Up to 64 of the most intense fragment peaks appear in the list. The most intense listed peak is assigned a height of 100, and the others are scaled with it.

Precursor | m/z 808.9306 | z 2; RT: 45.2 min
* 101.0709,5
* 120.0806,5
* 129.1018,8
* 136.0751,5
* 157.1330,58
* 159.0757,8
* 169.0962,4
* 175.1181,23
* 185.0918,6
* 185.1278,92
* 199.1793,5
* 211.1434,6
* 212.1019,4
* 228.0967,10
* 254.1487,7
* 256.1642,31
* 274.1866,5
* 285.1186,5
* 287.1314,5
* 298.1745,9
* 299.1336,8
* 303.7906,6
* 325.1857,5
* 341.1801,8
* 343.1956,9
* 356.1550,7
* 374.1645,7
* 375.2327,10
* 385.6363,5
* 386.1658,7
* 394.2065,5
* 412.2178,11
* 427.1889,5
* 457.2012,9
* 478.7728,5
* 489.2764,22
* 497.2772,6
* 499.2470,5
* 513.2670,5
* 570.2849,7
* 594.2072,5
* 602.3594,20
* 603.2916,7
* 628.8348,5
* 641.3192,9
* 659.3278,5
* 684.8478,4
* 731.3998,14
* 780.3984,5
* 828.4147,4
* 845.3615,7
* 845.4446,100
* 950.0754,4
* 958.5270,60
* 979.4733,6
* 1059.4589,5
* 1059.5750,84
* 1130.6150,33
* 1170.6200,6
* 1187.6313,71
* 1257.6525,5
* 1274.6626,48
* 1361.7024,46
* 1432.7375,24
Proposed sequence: ALASSGATINELNTVR, probability 99%
Mods: none
Intensity explained: 77%
Protein match: Glycerate kinase (LOC116304296, A0A6P8ISB3)
Location: 188-203
Measured neutral mass: 1615.847 Da
Order taken from the database: A1-L2
Ion assignments:
| m/z | ion |
|---|---|
| 845.4446 | y7 |
| 185.1278 | b2 |
| 1059.5750 | y9 |
| 1187.6313 | y11 |
| 958.5270 | y8 |
| 157.1330 | a2 |
| 1274.6626 | y12 |
| 1361.7024 | y13 |
| 1130.6150 | y10 |
| 256.1642 | b3 |
| 1432.7375 | y14 |
| 175.1181 | y1 |
| 489.2764 | y4 |
| 602.3594 | y5 |
| 731.3998 | y6 |
| 412.2178 | b5-H2O |
| 375.2327 | y3 |
| 641.3192 | b8-H2O |
| 343.1956 | b4 |
| 159.0757 | int(AS) |
| 628.8348 | y12-H2O++ |
| 274.1866 | y2 |
| 659.3278 | b8 |
| 325.1857 | b4-H2O |
| 828.4147 | y7-NH3 |

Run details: Origin (species): Actinia fragacea. Sample details: material: nematocysts; extract: SDT buffer protein extract, trypsin digest. Digestion protease: trypsin. Instrument of acquisition: Q Exactive HF.